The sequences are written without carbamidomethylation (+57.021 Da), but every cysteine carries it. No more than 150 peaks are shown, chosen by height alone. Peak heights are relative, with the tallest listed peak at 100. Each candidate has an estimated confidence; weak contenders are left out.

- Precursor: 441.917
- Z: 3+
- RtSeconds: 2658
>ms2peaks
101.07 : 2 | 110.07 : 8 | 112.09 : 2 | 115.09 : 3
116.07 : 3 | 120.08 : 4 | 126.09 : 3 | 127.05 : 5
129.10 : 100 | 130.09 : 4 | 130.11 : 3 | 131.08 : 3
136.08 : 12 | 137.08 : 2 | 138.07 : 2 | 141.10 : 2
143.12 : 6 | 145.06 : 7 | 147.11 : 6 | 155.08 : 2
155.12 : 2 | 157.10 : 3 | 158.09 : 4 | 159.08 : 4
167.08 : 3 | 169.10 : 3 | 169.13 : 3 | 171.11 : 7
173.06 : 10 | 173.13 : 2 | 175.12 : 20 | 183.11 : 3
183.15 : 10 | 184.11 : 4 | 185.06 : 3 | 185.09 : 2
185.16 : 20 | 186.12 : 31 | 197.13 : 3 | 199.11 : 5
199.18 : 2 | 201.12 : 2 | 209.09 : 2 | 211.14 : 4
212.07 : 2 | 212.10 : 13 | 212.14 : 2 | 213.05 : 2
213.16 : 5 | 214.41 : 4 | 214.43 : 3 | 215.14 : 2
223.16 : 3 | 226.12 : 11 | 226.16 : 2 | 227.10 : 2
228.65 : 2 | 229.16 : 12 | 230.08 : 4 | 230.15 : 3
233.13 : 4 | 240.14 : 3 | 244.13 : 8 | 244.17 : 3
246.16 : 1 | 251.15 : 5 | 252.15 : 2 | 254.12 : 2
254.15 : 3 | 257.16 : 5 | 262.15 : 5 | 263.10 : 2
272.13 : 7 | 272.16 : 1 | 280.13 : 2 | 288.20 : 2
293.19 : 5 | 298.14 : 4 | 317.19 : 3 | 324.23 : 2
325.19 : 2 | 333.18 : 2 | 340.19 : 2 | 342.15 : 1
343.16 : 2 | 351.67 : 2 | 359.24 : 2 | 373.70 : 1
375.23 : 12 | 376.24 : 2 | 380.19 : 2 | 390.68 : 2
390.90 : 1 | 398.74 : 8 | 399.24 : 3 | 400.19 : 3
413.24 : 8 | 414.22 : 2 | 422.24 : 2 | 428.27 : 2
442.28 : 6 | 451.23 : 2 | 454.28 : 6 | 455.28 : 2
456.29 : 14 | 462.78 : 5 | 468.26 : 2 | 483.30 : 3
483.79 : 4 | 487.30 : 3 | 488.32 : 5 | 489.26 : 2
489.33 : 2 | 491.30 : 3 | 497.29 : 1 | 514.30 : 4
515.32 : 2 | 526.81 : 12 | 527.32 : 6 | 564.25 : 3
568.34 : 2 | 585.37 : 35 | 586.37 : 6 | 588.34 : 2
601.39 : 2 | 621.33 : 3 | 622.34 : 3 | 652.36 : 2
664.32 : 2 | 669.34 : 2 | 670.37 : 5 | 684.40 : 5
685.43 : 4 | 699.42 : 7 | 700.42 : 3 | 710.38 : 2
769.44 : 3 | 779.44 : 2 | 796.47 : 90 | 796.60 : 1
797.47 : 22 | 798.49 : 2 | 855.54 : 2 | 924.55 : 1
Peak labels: 175.12: y1, 262.15: y2, 375.23: y3, 488.32: y4, 585.37: y5, 293.19: y5++, 699.42: y6, 796.47: y7, 398.74: y7++, 924.55: y8, 462.78: y8++, 491.30: y9++, 526.81: y10++, 173.06: b2, 272.13: b3, 343.16: b4, 400.19: b5, 158.09: y1-NH3, 568.34: y5-NH3, 779.44: y7-NH3, 454.28: y8-NH3++, 254.12: b3-H2O, 145.06: a2, 244.13: a3, 257.16: internal AGK, 324.23: internal PLL, 422.24: internal PNPL, 112.09: immonium R-NH3, 376.24: y3 iso1, 399.24: y7++ iso1, 527.32: y10++ iso1, 586.37: y5 iso1, 700.42: y6 iso1, 797.47: y7 iso1
Putative peptide: DGVAGKPNPLLSR
Conf.: 99%
Other possibilities: none
Modified residues: none
Calculated mass: 1322.7306 Da
Bonds covered: 11 of 12
Neutral mass: 1322.729 Da
Order taken from the database: D1-G2

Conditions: The study covers Bos taurus and Mus musculus. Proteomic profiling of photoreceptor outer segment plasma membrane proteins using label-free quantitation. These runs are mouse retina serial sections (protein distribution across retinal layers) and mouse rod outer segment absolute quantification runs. Sample details: material: retina serial section; section number: 6. Proteins were subjected to digestion with trypsin. MS/MS on Q Exactive HF, fragmentation by HCD.